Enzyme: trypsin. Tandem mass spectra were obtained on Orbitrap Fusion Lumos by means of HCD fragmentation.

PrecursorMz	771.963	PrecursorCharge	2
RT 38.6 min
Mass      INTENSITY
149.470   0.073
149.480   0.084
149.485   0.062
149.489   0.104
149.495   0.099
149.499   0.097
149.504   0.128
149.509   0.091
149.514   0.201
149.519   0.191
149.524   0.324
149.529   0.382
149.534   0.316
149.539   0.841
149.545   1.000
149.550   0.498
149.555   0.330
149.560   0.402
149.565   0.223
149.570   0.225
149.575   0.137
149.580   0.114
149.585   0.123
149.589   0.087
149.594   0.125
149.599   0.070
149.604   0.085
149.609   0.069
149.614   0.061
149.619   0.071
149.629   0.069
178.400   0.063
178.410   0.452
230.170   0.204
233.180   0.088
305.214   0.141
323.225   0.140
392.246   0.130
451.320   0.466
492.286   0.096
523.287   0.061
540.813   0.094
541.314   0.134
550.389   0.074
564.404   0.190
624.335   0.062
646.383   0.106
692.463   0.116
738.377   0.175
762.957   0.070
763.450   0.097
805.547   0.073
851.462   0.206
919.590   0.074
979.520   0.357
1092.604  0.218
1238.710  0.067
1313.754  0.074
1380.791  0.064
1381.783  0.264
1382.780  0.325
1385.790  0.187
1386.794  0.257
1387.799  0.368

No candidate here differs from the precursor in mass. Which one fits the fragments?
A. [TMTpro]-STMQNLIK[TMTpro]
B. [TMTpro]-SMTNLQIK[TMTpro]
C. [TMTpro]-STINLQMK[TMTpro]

B; [TMTpro]-SMTNLQIK[TMTpro]. Matched b and y fragment ions: 7 for A, 12 for B and 3 for C.

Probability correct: 99%
What each peak is: intact tag at 305.214 | b1 at 392.246 | y1 at 451.320 | b2 at 523.287 | y2 at 564.404 | b3 at 624.335 | y3 at 692.463 | b4 at 738.377 | precursor-H2O(2+) at 762.957 | precursor-NH3(2+) at 763.450 | y4 at 805.547 | b5 at 851.462 | y5 at 919.590 | b6 at 979.520 | b7 at 1092.604